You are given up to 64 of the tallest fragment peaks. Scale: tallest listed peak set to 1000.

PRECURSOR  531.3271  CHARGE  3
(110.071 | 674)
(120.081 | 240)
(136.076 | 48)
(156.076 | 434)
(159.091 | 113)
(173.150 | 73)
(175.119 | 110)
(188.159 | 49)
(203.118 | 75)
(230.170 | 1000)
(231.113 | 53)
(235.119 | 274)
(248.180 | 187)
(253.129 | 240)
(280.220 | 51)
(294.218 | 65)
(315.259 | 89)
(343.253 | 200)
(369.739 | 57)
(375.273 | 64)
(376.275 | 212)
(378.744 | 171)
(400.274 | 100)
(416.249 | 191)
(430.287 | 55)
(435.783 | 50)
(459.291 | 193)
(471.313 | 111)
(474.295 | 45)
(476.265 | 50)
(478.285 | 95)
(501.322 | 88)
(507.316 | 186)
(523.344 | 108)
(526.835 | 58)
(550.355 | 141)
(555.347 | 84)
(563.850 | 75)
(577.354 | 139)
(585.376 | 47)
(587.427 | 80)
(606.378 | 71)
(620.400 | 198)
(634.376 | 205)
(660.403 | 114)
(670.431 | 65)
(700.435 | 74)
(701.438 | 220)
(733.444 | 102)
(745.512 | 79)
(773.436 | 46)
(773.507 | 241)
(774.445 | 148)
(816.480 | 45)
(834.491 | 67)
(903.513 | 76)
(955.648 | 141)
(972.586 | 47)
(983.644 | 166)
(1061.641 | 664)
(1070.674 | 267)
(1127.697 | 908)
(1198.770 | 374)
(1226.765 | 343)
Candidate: [TMT6plex]-K[TMT6plex]WPISGVLPH
Probability correct: 99%
Other contenders: nothing close
Modifications: a TMT 6/10/11-plex tag on the N-terminus and a TMT 6/10/11-plex tag on K1; Chemical formula: C71[13C]8H124N16[15N]2O16; Calculated mass: 1590.9652 Da; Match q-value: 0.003; Source protein: GDH/6PGL endoplasmic bifunctional protein (H6PD, O95479); Location: 767-776; Species: Homo sapiens; Measured neutral mass: 1590.959 Da; Cleavage: one end was not made by the enzyme
Peak labels: 156.076: y1, 253.129: y2, 587.427: b1, 294.218: b1(2+), 773.507: b2, 435.783: b3(2+), 983.644: b4, 1070.674: b5, 1127.697: b6, 1226.765: b7, 670.431: b8(2+), 235.119: y2-H2O, 378.744: b2-NH3(2+), 526.835: b5-H2O(2+), 555.347: b6-H2O(2+), 745.512: a2, 955.648: a4, 1198.770: a7, 110.071: immonium H, 159.091: immonium W, 230.170: tag ion

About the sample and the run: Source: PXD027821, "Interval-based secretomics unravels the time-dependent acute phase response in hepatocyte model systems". Origin (species): Homo sapiens. Experimental condition: material: secretome (cell culture supernatant). Digestion of the proteins employed trypsin. Acquisition was done on Q Exactive.